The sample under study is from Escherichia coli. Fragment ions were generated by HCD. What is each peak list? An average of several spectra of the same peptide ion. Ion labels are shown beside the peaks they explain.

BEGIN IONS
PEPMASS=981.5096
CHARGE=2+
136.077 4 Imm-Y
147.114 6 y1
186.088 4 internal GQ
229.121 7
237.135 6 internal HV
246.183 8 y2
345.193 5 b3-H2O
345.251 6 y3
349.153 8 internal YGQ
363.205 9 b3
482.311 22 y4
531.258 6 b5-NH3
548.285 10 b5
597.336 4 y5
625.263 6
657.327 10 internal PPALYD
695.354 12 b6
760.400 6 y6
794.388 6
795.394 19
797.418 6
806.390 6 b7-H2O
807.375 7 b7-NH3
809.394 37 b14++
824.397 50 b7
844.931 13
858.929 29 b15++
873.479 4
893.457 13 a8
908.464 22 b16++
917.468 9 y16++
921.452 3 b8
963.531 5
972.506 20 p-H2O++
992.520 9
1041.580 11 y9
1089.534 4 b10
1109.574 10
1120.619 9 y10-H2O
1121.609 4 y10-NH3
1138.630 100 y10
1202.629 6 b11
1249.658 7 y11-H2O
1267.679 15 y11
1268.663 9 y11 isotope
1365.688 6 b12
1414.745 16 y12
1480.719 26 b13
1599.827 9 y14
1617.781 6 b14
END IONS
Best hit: KAYGQFEPPALYDHVVK - 99%
Molecular formula: C93H136N22O25
Calculated monoisotopic mass: 1961.0047 Da
From protein: Ribonucleoside-diphosphate reductase 1 subunit alpha (nrdA, P00452)